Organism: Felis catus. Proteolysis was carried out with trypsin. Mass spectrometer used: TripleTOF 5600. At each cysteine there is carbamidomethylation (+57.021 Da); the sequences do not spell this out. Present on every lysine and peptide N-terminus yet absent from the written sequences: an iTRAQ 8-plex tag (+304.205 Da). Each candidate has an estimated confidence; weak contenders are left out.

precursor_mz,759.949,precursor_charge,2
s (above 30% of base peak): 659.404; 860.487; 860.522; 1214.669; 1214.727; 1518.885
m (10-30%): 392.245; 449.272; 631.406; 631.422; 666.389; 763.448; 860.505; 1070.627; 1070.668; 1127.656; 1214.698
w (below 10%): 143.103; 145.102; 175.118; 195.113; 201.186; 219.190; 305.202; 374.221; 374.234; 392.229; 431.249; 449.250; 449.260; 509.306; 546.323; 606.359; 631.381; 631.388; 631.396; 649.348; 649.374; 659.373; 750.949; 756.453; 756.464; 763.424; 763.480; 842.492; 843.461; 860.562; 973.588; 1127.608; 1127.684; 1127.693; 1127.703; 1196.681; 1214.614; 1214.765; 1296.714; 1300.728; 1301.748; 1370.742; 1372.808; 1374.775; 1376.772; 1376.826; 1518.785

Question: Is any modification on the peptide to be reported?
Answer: No modifications to list.

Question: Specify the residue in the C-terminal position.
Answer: Residue: arginine (R).

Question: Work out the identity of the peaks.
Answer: y1 +R (175.12), y6 (666.39), y7 +P (763.45), y8 +P (860.51), y9 +L (973.59), y10 +P (1070.63), y11 +G (1127.66), b1 +S (392.25), b2 +G (449.27), b3 +P (546.32), b4 +L (659.40), b5 +P (756.45), y6-NH3 (649.37), y8-H2O (842.49), y8-NH3 (843.46), b2-H2O (431.25), a4 (631.41), parent-H2O 2+ (750.95)

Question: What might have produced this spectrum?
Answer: SGPLPPPPPISR
Chance of being right: 99%

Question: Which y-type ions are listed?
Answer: y1, y6, y7, y8, y9, y10 and y11.

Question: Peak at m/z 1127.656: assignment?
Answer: The peak at m/z 1127.656 is y11: the last 11 residues (GPLPPPPPISR), charge 1+.

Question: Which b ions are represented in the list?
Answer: b1, b2, b3, b4 and b5.

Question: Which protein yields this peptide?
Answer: WAS/WASL interacting protein family member 1 (WIPF1, A0ABI7ZFY2), residues 410 to 421.